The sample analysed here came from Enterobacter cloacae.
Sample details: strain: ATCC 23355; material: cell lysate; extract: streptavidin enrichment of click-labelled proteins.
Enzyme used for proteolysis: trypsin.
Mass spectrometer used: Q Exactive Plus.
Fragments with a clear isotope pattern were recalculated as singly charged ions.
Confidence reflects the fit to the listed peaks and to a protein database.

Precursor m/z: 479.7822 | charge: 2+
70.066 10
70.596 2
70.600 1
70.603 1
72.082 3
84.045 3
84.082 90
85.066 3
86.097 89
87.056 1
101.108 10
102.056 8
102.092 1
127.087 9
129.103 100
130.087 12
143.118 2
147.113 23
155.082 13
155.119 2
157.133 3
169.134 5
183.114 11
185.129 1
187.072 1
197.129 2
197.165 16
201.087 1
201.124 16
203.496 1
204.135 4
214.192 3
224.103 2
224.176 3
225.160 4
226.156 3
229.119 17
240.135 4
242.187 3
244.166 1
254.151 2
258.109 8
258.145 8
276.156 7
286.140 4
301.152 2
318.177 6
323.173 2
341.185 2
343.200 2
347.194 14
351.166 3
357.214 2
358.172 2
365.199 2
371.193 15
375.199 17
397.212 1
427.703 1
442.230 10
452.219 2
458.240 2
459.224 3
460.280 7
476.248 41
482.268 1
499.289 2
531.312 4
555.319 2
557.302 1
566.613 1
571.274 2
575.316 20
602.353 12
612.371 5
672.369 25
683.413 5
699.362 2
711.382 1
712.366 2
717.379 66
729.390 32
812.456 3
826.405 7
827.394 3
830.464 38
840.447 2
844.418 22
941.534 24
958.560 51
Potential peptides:
- KIDAALAEK - 99%
Error: +0.4 ppm; Intensity explained: 61%; Bond coverage: 8 of 8; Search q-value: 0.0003; Stretches of unproven order: none
What each peak is:
84.045,imm E-H2O
84.082,imm K-NH3
86.097,imm L/I
101.108,a1
102.056,imm E
129.103,y1-H2O
130.087,y1-NH3
147.113,y1
214.192,a2
224.176,b2-H2O
225.160,b2-NH3
242.187,b2
258.109,int DAA
258.145,y2-H2O
276.156,y2
347.194,y3
357.214,b3
371.193,int IDAA
460.280,y4
499.289,b5
531.312,y5
602.353,y6
612.371,b6
683.413,b7
699.362,y7-H2O
717.379,y7
812.456,b8
830.464,y8
958.560,parent